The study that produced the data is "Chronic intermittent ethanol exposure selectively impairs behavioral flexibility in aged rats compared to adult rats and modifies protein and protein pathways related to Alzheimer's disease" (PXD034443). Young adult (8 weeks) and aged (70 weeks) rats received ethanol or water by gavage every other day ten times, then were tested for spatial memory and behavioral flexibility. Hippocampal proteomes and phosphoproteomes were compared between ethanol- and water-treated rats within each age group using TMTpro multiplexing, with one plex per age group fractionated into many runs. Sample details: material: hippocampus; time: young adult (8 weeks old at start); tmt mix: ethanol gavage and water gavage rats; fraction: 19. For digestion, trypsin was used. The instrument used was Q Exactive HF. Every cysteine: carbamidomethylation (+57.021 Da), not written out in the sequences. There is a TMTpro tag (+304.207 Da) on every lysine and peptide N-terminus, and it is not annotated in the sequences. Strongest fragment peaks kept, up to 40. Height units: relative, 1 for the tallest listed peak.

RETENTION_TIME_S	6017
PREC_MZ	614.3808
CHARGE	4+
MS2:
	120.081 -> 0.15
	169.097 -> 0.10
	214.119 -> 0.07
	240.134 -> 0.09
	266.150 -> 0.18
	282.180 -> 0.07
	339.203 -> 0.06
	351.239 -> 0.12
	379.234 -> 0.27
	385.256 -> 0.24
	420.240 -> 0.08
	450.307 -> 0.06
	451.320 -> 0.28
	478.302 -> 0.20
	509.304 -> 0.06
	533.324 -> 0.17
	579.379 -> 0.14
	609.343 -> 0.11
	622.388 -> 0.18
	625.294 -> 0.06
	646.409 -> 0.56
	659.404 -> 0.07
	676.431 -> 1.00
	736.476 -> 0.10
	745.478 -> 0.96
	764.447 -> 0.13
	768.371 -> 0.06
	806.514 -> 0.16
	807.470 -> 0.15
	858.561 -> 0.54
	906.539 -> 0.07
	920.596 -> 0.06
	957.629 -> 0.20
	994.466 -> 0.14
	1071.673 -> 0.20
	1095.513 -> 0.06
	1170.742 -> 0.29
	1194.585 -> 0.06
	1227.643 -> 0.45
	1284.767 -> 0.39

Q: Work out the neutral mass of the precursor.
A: Mass (neutral) 2453.494 Da, computed as (m/z − 1.00728) × 4.

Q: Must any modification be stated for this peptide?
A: No, nothing to report.

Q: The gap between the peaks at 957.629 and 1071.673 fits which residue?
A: Taking the difference yields 114.044, in agreement with asparagine (N), residue mass 114.043.

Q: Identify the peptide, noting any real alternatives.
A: DIIVIVNVPPAIVMPQK
Certainty: 99%
Runners-up: none

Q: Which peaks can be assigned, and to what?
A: 451.320 = y1+ +K, 579.379 = y2+ +Q, 676.431 = y3+ +P, 807.470 = y4+ +M, 906.539 = y5+ +V, 1284.767 = y9+, 420.240 = b1+ +D, 533.324 = b2+ +I, 646.409 = b3+ +I, 745.478 = b4+ +V, 858.561 = b5+ +I, 957.629 = b6+ +V, 1071.673 = b7+ +N, 1170.742 = b8+ +V, 659.404 = y3-NH3+, 169.097 = internal PA, 214.119 = internal VN, 266.150 = internal PPA, 282.180 = internal PAI, 379.234 = internal PPAI, 478.302 = internal PPAIV, 609.343 = internal PPAIVM

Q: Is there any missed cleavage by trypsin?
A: No missed sites.

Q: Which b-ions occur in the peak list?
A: b1, b2, b3, b4, b5, b6, b7 and b8.